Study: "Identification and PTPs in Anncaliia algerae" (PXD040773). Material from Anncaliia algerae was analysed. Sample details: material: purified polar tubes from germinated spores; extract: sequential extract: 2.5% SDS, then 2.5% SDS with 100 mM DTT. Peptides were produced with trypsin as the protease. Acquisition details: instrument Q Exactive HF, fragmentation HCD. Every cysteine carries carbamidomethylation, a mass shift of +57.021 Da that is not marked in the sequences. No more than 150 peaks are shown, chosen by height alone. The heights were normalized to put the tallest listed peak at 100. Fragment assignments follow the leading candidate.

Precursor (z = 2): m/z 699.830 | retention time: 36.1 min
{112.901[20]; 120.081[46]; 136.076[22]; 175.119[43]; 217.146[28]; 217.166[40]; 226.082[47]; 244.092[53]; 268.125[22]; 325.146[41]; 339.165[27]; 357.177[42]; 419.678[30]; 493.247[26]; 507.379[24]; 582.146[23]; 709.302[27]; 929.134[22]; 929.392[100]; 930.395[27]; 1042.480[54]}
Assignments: {"120.081": "Imm-F", "136.076": "Imm-Y", "175.119": "y1", "226.082": "b2-H2O", "244.092": "b2", "339.165": "b3-H2O", "357.177": "b3", "929.392": "y7", "930.395": "y7 isotope", "1042.480": "y8"}
Likeliest peptide: QDILGYFEEER
Match confidence: secure, 99%
Modifications: none; Chemical formula: C62H91N15O22; Calculated monoisotopic mass: 1397.6463 Da; Explained intensity: 60%; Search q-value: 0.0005; Protein: Myosin motor domain-containing protein (H312_03016, A0A059EXH1); Observed mass: 1397.645 Da; Stretches of unproven order: Q1-D2, G5-E10